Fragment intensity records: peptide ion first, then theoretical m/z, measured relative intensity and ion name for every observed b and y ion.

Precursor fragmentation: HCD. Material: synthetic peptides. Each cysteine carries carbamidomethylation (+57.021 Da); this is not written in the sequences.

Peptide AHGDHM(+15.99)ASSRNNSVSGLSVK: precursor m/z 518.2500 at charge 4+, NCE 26
147.113 17 y1
209.103 42 b2
259.609 17 b5++
333.127 33 b6++
368.645 17 b7++
461.194 33 b13+++
503.319 8 y5
563.949 17 y16+++
590.351 50 y6
621.299 100 y18+++
666.985 8 y19+++
667.855 50 y13++
689.419 8 y7
691.287 17 b13++
703.373 58 y14++
776.891 17 y15++

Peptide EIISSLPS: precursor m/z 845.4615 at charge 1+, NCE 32
203.103 72 y2
243.134 100 b2
316.187 11 y3
356.218 64 b3
443.250 15 b4
530.282 31 b5
643.366 2 b6

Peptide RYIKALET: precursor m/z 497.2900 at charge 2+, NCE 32
120.066 42 y1
249.108 19 y2
281.179 3 b4++
316.698 27 b5++
320.172 11 b2
362.192 3 y3
373.240 51 b6++
433.256 96 b3
437.761 64 b7++
561.351 86 b4
632.388 100 b5
674.408 3 y6
745.472 77 b6
837.472 1 y7
874.515 23 b7

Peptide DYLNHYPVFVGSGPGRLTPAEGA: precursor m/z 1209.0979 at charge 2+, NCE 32
279.098 22 b2
392.182 14 b3
444.209 15 y5
506.225 12 b4
643.283 100 b5
806.347 99 b6
880.431 2 b16++
887.960 5 y18++
903.400 4 b7
936.973 2 b17++
956.489 11 y19++
968.516 7 y10
987.497 11 b18++
1002.468 5 b8
1013.511 6 y20++
1025.537 9 y11
1070.053 2 y21++
1071.542 3 b20++
1112.569 7 y12
1136.063 4 b21++
1149.536 4 b9
1151.584 10 y22++
1169.591 36 y13
1248.605 4 b10
1268.659 14 y14
1415.728 12 y15
1611.849 24 y17

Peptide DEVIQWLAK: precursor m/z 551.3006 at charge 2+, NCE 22
147.113 7 y1
218.150 16 y2
245.077 100 b2
331.234 5 y3
344.145 52 b3
379.732 2 y6++
429.266 17 y7++
457.229 11 b4
517.313 16 y4
585.288 3 b5
645.372 42 y5
758.456 80 y6
771.367 4 b6
857.524 57 y7
884.451 5 b7
955.488 3 b8